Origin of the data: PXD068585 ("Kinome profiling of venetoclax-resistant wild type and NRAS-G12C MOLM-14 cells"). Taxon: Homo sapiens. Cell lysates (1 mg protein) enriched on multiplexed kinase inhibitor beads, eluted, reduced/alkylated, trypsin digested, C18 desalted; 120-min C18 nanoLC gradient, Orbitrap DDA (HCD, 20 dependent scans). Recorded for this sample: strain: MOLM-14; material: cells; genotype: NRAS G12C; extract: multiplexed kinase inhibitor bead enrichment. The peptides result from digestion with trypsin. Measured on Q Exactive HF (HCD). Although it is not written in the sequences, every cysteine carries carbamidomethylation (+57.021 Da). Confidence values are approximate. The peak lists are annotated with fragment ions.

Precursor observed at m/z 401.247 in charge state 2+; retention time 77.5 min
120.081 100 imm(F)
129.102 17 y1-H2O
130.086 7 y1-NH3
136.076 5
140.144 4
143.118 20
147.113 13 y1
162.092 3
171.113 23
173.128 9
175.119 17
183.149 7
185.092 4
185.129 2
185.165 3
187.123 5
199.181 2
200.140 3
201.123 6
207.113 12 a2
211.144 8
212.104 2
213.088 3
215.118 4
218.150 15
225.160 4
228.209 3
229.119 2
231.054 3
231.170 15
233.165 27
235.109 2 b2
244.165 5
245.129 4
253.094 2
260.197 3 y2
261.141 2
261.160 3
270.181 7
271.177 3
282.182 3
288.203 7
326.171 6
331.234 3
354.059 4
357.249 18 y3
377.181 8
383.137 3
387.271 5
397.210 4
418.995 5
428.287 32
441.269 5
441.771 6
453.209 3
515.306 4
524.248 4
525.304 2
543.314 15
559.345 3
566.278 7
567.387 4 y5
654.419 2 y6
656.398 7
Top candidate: FSPLPLK [fairly confident, 90%]
Formula: C40H64N8O9 | Matched intensity: 33% | Bonds covered: 5 of 6 | Measured neutral mass: 800.479 Da